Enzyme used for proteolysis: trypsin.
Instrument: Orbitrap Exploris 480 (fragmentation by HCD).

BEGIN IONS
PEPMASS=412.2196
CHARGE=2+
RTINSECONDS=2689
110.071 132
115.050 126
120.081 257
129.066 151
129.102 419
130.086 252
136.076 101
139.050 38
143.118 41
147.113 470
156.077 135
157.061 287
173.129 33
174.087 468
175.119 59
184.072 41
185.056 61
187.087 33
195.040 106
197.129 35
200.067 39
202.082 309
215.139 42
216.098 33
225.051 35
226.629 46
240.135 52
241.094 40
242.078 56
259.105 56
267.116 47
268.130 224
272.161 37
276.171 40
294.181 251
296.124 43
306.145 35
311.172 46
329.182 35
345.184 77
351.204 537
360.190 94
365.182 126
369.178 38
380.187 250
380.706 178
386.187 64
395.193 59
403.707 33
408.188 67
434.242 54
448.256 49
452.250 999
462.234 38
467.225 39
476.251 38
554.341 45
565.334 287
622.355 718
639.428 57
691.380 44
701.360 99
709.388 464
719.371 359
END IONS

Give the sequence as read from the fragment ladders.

In neutral form, the 2+ precursor at m/z 412.2196 has a mass of 822.425 Da.

y series | from C-terminus | start H2O + H+ (19.018):
y1 147.113: +128.095 = K
y2 294.181: +147.068 = F
y3 351.204: +57.023 = G
y4 452.250: +101.046 = T
y5 565.334: +113.084 = L/I
y6 622.355: +57.021 = G
y7 709.388: +87.033 = S
Delta mass, final y ion to intact peptide (MH+): 114.04 = N

The b series goes from the N-terminus, and its starting value is a proton (1.007):
b2 202.082: +201.075 = a gap (could be N + S, in either order)
b3 259.105: +57.023 = G

Spectrum assigned to NSGLTGFK (calc. 822.424 Da). The ladders do not distinguish L from I.

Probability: 99%
Marked peaks:
452.250 → y4
622.355 → y6
351.204 → y3
147.113 → y1
174.087 → a2
709.388 → y7
129.102 → y1-18
202.082 → b2
565.334 → y5
120.081 → imm(F)
130.086 → y1-17
294.181 → y2
185.056 → b2-17
242.078 → b3-17
259.105 → b3
434.242 → y4-18
226.629 → y4^2
691.380 → y7-18
215.139 → internal-LT
184.072 → b2-18
241.094 → b3-18
276.171 → y2-18
272.161 → internal-GLT
329.182 → internal-GLTG
197.129 → internal-LT-18
306.145 → internal-TGF
403.707 → prec-17^2